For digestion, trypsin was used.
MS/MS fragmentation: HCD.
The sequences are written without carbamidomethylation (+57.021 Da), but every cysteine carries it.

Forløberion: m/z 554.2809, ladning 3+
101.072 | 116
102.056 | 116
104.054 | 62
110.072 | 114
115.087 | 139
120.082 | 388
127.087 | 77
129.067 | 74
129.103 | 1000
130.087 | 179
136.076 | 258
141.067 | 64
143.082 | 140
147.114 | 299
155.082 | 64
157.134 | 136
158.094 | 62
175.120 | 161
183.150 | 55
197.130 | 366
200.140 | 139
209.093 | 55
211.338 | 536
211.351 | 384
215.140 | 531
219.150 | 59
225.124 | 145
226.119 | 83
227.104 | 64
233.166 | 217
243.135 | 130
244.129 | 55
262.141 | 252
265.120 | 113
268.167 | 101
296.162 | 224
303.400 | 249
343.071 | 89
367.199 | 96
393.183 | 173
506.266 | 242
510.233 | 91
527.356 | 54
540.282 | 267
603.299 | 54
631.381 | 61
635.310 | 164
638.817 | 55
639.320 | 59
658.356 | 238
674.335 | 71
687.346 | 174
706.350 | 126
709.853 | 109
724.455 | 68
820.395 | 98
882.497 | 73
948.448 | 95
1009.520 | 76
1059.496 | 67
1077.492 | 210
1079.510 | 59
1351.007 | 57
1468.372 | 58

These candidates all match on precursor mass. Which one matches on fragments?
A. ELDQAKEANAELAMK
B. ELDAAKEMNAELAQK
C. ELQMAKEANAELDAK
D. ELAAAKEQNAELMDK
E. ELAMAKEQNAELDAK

Which one? D, ELAAAKEQNAELMDK. Ion matches (b and y): 4 for A, 3 for B, 3 for C, 14 for D and 4 for E.

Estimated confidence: almost certain
Explained peaks: 129.103: y1-18 | 215.140: a2 | 147.114: y1 | 262.141: y2 | 506.266: y4 | 296.162: b3-18 | 1077.492: y9 | 130.087: y1-17 | 393.183: y3 | 635.310: y5 | 225.124: b2-18 | 243.135: b2 | 706.350: y6 | 102.056: a1 | 101.072: imm. Q | 709.853: y13(2+) | 820.395: y7 | 367.199: b4-18 | 948.448: y8 | 674.335: y12(2+) | 104.054: imm. M | 639.320: y11(2+) iso1 | 638.817: y11(2+) | 244.129: y2-18 | 603.299: y10(2+)